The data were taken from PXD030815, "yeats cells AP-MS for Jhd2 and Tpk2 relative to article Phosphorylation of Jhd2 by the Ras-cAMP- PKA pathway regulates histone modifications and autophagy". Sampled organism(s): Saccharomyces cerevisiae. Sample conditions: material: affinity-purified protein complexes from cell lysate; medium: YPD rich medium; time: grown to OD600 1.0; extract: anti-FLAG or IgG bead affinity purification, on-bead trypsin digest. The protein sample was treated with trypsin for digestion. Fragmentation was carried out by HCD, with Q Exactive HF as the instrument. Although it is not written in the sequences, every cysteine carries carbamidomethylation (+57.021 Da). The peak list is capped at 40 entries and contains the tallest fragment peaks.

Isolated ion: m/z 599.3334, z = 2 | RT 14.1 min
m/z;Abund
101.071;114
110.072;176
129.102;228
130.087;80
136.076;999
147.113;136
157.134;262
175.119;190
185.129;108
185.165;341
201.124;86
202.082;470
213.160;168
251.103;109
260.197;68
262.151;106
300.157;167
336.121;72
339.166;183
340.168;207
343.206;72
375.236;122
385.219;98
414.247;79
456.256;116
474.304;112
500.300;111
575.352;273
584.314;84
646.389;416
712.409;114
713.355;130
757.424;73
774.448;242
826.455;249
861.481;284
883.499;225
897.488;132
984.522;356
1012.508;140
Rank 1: SNIGSLLQHTK
Conf.: 70%
Observed mass: 1196.652 Da
Peaks accounted for:
ion	m/z
imm. Q	101.07
imm. H	110.07
y1-H2O	129.10
y1-NH3	130.09
y1	147.11
b2	202.08
y3	385.22
y8	883.50